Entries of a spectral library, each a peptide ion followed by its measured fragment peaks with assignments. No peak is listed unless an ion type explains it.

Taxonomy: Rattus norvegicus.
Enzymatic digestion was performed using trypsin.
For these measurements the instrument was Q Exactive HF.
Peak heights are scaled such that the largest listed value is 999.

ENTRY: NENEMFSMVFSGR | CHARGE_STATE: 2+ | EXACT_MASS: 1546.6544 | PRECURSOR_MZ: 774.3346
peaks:
(120.081 78) (immonium F); (158.092 49) (y1-17); (175.119 99) (y1); (215.114 28) (y2-17);
(216.098 295) (a2); (219.080 28) (SM internal); (226.082 227) (b2-18); (227.066 65) (b2-17);
(232.140 56) (y2); (235.108 25) (FS internal); (244.093 469) (b2); (302.146 55) (y3-17);
(318.148 38) (SMV internal); (319.172 136) (y3); (341.109 95) (b3-17); (348.137 45) (MFS-18 internal);
(355.125 56) (ENE-18 internal); (358.135 123) (b3); (366.148 39) (MFS internal); (373.135 29) (ENE internal);
(375.133 77) (NEM internal); (449.214 67) (y4-17); (459.184 26) (a4); (465.216 32) (FSMV internal);
(466.240 277) (y4); (470.151 63) (b4-17); (487.178 141) (b4); (565.309 201) (y5);
(696.349 235) (y6); (765.372 28) (y7-18); (783.381 814) (y7); (912.439 57) (y8-18);
(930.449 999) (y8); (1043.480 34) (y9-18); (1061.490 712) (y9); (1172.521 79) (y10-18);
(1190.532 321) (y10); (1286.566 24) (y11-18); (1287.548 72) (y11-17); (1304.576 417) (y11)
ID confidence: firm

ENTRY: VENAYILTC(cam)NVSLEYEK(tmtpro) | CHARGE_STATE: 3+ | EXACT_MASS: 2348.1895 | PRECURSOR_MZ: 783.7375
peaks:
(136.076 514) (immonium Y); (201.123 191) (a2); (215.139 60) (LT internal); (229.118 162) (b2);
(262.086 89) (TC(cam) internal); (275.081 115) (C(cam)N internal); (305.215 141) (cleaved tag); (315.130 87) (ENA internal);
(343.161 175) (b3); (349.151 135) (NAY internal); (374.148 80) (C(cam)NV internal); (376.129 91) (TC(cam)N internal);
(414.198 159) (b4); (451.320 999) (y1); (462.235 69) (NAYI internal); (475.197 76) (TC(cam)NV internal);
(478.194 80) (ENAY internal); (488.251 222) (ILTC(cam) internal); (562.352 175) (y2-18); (577.262 140) (b5);
(580.363 682) (y2); (673.320 79) (b6-17); (690.346 146) (b6); (743.427 771) (y3);
(803.430 82) (b7); (854.459 129) (y4-18); (872.469 453) (y4); (985.554 174) (y5);
(1072.586 366) (y6)
ID confidence: firm

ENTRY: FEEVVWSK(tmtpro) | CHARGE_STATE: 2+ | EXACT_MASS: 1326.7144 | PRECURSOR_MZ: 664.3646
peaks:
(120.081 590) (immonium F); (159.092 88) (immonium W); (171.149 34) (VV-28 internal); (199.144 23) (VV internal);
(201.123 98) (EV-28 internal); (211.108 23) (EV-18 internal); (229.118 110) (EV internal); (241.082 29) (EE-18 internal);
(249.123 393) (a2); (259.092 122) (EE internal); (277.118 752) (b2); (286.155 34) (VW internal);
(305.214 123) (cleaved tag); (328.187 33) (EVV internal); (340.150 52) (EEV-18 internal); (358.161 114) (EEV internal);
(378.166 33) (a3); (388.150 28) (b3-18); (406.161 714) (b3); (451.320 412) (y1);
(477.234 112) (a4); (505.229 201) (b4); (520.341 25) (y2-18); (538.352 784) (y2);
(706.420 41) (y3-18); (707.407 22) (y3-17); (724.431 999) (y3); (823.500 384) (y4);
(922.568 55) (y5); (1051.610 25) (y6)
ID confidence: firm

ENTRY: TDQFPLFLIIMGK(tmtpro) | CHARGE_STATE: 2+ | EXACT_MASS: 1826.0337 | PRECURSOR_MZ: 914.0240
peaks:
(120.081 234) (immonium F); (217.082 164) (b2); (305.214 325) (cleaved tag); (345.140 312) (b3);
(451.320 999) (y1); (508.341 695) (y2); (639.382 706) (y3); (752.466 982) (y4);
(865.550 522) (y5); (978.634 280) (y6); (1335.841 183) (y9)
ID confidence: firm

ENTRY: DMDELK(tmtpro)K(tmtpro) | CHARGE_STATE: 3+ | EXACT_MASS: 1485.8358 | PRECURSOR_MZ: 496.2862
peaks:
(217.082 101) (DE-28 internal); (219.080 999) (a2); (229.064 63) (b2-18); (245.077 351) (DE internal);
(247.075 350) (b2); (305.214 325) (cleaved tag); (344.091 37) (b3-18); (358.161 50) (DEL internal);
(362.102 360) (b3); (376.117 32) (MDE internal); (451.320 858) (y1); (463.149 32) (a4);
(491.144 87) (b4); (546.394 59) (LK(tmtpro) internal); (675.436 35) (ELK(tmtpro) internal); (790.462 93) (DELK(tmtpro) internal);
(883.621 862) (y2); (996.705 453) (y3); (1107.737 65) (y4-18); (1125.748 249) (y4);
(1240.775 436) (y5)
ID confidence: good